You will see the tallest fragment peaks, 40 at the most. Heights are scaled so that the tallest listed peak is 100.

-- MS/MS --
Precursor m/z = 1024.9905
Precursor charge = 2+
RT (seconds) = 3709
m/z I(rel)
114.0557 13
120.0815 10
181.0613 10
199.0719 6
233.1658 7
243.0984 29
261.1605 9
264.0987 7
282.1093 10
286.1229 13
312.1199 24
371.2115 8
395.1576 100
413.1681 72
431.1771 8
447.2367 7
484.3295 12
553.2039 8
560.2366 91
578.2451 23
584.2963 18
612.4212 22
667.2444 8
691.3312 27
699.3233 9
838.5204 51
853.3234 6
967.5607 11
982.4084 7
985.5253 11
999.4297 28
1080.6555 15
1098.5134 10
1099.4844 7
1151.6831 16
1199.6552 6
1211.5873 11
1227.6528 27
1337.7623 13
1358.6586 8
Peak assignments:
- b1, 114.0557
- Imm-F, 120.0815
- int FL-CO, 233.1658
- b2, 243.0984
- int FL, 261.1605
- b3-H2O, 312.1199
- b4-H2O, 413.1681
- b4, 431.1771
- y3, 447.2367
- b5-H2O, 560.2366
- b5, 578.2451
- y4, 584.2963
- b6, 691.3312
- y5, 699.3233
- y8-NH3, 982.4084
- y8, 999.4297
- y9, 1098.5134
- y10, 1211.5873
- y11, 1358.6586
Suggested sequence: [Acetyl]-AESTFLFLVGQDDHNWK (prob. 99%)
Mods: acetylation on the N-terminus; Molecular formula: C94H133N23O29; Mass error: +1.2 ppm; Intensity explained: 53%; Backbone bonds with an ion: 11 of 16; Residues whose order the peaks leave open: S3-T4, G10-D12, N15-K17
Likely interfering peptide: RAPALGGSFAGLEPMGLLWALEPEKPLVR (3+), giving y4 484.3295, y5 612.4212, y7 838.5204, y8 967.5607, b11 985.5253, y10 1151.6831, b13 1227.6528, y11 1337.7623

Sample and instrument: The sample is from Homo sapiens. Enzymatic digestion was performed using trypsin. Frag. method: HCD.